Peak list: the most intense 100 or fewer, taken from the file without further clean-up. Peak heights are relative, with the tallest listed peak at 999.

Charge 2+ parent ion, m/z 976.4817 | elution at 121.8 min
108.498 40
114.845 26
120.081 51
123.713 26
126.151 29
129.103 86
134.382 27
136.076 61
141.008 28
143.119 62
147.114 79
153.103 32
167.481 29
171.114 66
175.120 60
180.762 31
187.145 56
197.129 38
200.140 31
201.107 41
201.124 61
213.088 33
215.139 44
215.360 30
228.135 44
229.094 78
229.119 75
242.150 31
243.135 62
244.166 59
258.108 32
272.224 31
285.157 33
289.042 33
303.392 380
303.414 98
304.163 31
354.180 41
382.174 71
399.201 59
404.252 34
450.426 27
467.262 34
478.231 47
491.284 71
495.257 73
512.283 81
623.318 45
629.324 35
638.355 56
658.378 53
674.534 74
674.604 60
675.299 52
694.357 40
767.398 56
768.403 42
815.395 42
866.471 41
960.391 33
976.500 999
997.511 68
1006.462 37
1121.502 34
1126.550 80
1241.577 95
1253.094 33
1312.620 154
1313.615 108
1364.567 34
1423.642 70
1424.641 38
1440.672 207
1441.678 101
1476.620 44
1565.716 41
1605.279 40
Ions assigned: [(147.114, "y1 +K"), (404.252, "y4 +SGL"), (491.284, "y5 +S"), (638.355, "y6 +F"), (767.398, "y7 +E"), (866.471, "y8 +V"), (997.511, "y9 +M"), (1126.550, "y10 +E"), (1241.577, "y11 +D"), (1312.620, "y12 +A"), (1440.672, "y13 +Q"), (171.114, "b2 +GL"), (285.157, "b3 +N"), (399.201, "b4 +N"), (512.283, "b5 +I"), (129.103, "y1-H2O"), (1423.642, "y13-NH3"), (153.103, "b2-H2O"), (382.174, "b4-NH3"), (495.257, "b5-NH3"), (623.318, "b6-NH3"), (694.357, "b7-NH3"), (143.119, "a2"), (120.081, "imm. F"), (768.403, "y7 M+1"), (1313.615, "y12 M+1"), (1424.641, "y13-NH3 M+1"), (1441.678, "y13 M+1")]
Peptide call: GLNNIQADEMVEFSSGLK, very high, 99%
Modified residues: none
Calculated mass: 1950.9357 Da
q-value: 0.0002
Protein match: ATP synthase subunit alpha, mitochondrial (blw, P35381)
Protein positions: 85-102
Cleavage: one end was not made by the enzyme
Stretches of unproven order: G1-L2, S15-L17

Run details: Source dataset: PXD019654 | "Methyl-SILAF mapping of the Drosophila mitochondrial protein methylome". The analysed material came from Drosophila melanogaster. The study maps mitochondrial protein methylation in Drosophila larvae using stable isotope labelling of amino acids in flies (methyl-SILAF) on holidic food. These runs appear to test whether folate species contribute methyl groups to proteins: larvae were fed heavy-labelled serine and total lysates were compared with a background run. Digestion was done with trypsin. MS/MS fragmentation: HCD.